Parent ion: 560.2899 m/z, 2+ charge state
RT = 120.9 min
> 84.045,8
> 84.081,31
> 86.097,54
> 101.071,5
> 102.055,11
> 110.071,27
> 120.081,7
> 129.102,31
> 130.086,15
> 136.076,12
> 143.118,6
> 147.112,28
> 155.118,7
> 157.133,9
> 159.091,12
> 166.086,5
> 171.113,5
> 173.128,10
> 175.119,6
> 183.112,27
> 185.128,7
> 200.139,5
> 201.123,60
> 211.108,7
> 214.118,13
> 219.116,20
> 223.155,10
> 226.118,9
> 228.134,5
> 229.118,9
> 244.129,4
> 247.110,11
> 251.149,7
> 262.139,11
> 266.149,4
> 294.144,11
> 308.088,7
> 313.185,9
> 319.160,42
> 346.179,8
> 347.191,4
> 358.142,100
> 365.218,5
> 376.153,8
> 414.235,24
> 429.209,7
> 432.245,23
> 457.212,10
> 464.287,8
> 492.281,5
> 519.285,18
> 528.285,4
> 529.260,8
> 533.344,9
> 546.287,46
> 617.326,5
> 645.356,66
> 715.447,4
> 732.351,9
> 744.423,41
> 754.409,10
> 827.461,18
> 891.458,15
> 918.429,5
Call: EVM[+15.9949]VVNIGDK
Match confidence: 99%
PTMs: oxidation on M3 | Monoisotopic mass: 1118.5642 Da | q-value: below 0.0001 | Taxon: Danio rerio | Order taken from the database: E1-V2
Assigned peaks: immonium E-H2O (84.045) | immonium K-NH3 (84.081) | immonium L/I (86.097) | a1 (102.055) | y1-H2O (129.102) | y1-NH3 (130.086) | int IG-CO (143.118) | y1 (147.112) | int IG (171.113) | int NI-CO (200.139) | a2 (201.123) | b2-H2O (211.108) | int VN (214.118) | int VM[+15.9949]-CO (219.116) | int NI (228.134) | b2 (229.118) | y2-H2O (244.129) | int VM[+15.9949] (247.110) | y2 (262.139) | int VVN (313.185) | y3 (319.160) | int VM[+15.9949]V (346.179) | b3-H2O (358.142) | b3 (376.153) | y4-H2O (414.235) | y4 (432.245) | b4-H2O (457.212) | y5-NH3 (529.260) | y5 (546.287) | y6 (645.356) | y7 (744.423) | y8-CH4SO (827.461) | y8 (891.458)

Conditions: The sample originates from Danio rerio. Conditions of this sample: material: whole brain homogenate. Digestion enzyme: trypsin. MS/MS acquired on Q Exactive.